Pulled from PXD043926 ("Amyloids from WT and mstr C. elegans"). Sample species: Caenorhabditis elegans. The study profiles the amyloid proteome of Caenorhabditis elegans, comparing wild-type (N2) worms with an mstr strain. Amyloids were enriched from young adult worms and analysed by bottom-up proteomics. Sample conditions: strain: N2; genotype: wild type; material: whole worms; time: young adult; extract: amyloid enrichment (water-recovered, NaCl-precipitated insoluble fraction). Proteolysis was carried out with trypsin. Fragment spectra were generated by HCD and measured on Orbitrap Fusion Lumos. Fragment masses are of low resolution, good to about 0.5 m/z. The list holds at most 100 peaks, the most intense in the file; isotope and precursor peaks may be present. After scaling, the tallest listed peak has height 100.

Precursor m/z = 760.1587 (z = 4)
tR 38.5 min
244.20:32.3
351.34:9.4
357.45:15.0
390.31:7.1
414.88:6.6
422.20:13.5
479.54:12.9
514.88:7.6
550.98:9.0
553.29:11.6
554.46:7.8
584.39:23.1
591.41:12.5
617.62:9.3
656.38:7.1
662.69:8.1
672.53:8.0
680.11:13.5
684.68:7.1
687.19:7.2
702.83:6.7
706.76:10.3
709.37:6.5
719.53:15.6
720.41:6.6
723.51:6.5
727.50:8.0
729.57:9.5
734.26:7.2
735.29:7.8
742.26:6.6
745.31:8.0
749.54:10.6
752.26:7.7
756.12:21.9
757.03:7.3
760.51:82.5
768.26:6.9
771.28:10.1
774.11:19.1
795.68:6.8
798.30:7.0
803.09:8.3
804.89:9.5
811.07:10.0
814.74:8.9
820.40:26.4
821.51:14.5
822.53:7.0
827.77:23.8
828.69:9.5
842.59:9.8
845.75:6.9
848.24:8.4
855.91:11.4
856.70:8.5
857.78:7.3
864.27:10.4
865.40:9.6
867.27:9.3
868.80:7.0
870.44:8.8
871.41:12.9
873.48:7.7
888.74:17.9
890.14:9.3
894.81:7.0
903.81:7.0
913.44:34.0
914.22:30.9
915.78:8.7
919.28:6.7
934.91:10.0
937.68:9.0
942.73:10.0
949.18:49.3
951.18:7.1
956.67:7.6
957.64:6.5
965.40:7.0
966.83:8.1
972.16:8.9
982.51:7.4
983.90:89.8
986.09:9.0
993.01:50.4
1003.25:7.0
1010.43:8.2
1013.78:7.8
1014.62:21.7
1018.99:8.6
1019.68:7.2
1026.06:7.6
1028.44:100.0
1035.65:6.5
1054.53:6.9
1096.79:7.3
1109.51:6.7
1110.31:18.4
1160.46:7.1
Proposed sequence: FVVRNIVEAAAVRDIGDASAYTQYALPK [firm, 99%]
Modifications: none | Formula: C137H217N37O41 | Calculated monoisotopic mass: 3036.6033 Da | Share of listed intensity explained: 40% | Bonds covered: 14 of 27 | Protein: Small ribosomal subunit protein eS26 (rps-26, O45499) | Position in protein: 39-66 | Protein's organism: Caenorhabditis elegans | Measured neutral mass: 3036.606 Da
Labelled peaks: y2 = 244.20 | y3 = 357.45 | b8(2+) = 479.54 | y5 = 591.41 | y6 = 719.53 | y6 isotope = 720.41 | b6 = 729.57 | y14(2+) = 749.54 | b14(2+) = 771.28 | y7 = 820.40 | y7 isotope = 821.51 | b15(2+) = 827.77 | b16(2+) = 855.91 | b17(2+) = 913.44 | y17(2+) = 934.91 | b18(2+) = 949.18 | b19-H2O(2+) or y8 = 983.90 | b19(2+) = 993.01 | b20(2+) or b9 = 1028.44 | y9 = 1054.53 | b22(2+) = 1160.46